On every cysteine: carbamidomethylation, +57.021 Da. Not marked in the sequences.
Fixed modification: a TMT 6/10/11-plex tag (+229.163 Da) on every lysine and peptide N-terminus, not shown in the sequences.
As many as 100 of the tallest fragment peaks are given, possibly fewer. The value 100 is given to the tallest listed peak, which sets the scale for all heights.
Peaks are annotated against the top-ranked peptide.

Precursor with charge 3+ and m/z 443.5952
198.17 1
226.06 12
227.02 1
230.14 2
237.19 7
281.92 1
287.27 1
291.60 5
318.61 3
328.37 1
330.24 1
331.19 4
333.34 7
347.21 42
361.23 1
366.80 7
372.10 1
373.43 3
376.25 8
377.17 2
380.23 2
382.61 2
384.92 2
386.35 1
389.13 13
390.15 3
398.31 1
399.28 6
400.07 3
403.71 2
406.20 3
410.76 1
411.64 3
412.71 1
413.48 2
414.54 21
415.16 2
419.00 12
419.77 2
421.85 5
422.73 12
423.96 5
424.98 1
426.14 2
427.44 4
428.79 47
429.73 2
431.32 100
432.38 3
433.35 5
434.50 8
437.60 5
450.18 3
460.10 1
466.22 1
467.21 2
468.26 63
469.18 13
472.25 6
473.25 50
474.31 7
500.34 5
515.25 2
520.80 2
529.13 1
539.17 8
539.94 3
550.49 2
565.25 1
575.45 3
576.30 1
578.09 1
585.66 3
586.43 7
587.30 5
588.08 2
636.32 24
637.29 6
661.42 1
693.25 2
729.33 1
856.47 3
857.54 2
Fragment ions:
y1 376.25
y2 473.25
y3 636.32
y5++ 431.32
b1 331.19
b2 468.26
b4 693.25
b4++ 347.21
b5 856.47
b5++ 428.79
b2-H2O 450.18
y5-NH3++ or y5-H2O++ 422.73
y1 isotope 377.17
b2 isotope 469.18
y2 isotope 474.31
y3 isotope 637.29
Best match: THPQYPK
Posterior probability: 99%
Other contenders: none
Chemical formula: C56[13C]8H99N13[15N]2O15; Monoisotopic mass: 1327.7654 Da; Precursor mass error: -1.2 ppm; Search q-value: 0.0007; Protein match: Hexokinase HKDC1 (Hkdc1, Q91W97); Protein positions: 419-425; Organism: Mus musculus; Neutral mass: 1327.764 Da; Order not fixed by the main ion series: P3-Q4

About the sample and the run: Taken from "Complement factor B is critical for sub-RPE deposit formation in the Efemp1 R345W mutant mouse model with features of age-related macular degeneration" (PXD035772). Origin (species): Mus musculus. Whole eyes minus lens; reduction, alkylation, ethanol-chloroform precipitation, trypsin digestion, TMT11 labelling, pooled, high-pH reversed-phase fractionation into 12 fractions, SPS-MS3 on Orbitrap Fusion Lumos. Peptides were produced with trypsin as the protease. Spectra from Orbitrap Fusion Lumos, fragmentation method CID. The fragment scans are low resolution (about ±0.5 m/z).